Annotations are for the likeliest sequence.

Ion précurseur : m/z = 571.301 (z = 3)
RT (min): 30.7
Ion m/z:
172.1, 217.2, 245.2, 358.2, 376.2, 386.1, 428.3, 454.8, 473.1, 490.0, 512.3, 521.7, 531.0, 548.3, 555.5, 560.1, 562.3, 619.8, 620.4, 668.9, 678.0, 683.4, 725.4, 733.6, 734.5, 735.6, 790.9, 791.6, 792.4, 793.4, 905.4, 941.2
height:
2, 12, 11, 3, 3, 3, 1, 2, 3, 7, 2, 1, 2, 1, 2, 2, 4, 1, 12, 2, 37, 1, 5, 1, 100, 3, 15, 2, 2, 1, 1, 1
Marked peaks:
ion	m/z
a(2)	217.2
b(2) or y(2)(2+)	245.2
y(1)	376.2
y(5)(2+)	386.1
y(6)(2+)	454.8
b(4)	473.1
y(11)(3+)	490.0
y(9)(2+)	620.4
y(10)(2+)	678.0
y(11)-H2O(2+)	725.4
y(11)(2+)	734.5
y(12)(2+)	790.9
Potential peptides:
1) MLLDSEDHPGQLK[TMT6plex] - 99%
Elemental formula: C71[13C]4H123N18[15N]O24S
Cleavages seen: 7 of 12
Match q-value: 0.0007
Protein: Pyrroline-5-carboxylate reductase 2 (Pycr2, Q922Q4)
Protein positions: 216-228
Neutral mass: 1710.881 Da
Residues whose order the peaks leave open: S5-D7, P9-L12

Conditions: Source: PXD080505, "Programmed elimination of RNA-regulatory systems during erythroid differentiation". The study's record names Homo sapiens and Mus musculus. The sample: material: sorted blood reticulocytes; method: TMT multiplexed, SPS-MS3 with FAIMS; fraction: BPRP fraction 08. Protease used: trypsin. Fragmentation method: CID. Fragment m/z values are accurate only to about 0.5.